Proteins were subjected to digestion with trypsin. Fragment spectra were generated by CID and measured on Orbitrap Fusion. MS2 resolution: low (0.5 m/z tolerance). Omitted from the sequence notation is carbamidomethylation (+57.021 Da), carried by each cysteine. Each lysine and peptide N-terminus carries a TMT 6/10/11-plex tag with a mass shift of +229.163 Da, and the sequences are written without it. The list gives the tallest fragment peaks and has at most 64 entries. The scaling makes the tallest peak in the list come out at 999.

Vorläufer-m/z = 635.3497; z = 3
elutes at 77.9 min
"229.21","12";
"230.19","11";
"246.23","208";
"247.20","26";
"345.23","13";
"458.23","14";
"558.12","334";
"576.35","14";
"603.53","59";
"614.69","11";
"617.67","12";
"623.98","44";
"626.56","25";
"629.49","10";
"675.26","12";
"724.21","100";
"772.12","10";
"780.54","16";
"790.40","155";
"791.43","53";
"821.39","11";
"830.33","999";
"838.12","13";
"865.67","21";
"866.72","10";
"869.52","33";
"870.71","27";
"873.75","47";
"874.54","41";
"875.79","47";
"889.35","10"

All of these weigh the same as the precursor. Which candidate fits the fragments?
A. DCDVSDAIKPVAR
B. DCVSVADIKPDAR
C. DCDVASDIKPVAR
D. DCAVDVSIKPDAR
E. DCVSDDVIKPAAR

Option: D; peptide: DCAVDVSIKPDAR. Matched b and y ions stand at 5 for A, 11 for B, 7 for C, 14 for D and 5 for E.

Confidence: 0.99
Peaks accounted for: 246.23 is y2, 345.23 is b1, 558.12 is y8(2+), 576.35 is b3, 724.21 is b9(2+), 790.40 is b5, 791.43 is b5 iso1, 830.33 is b11(2+), 865.67 is b12(2+)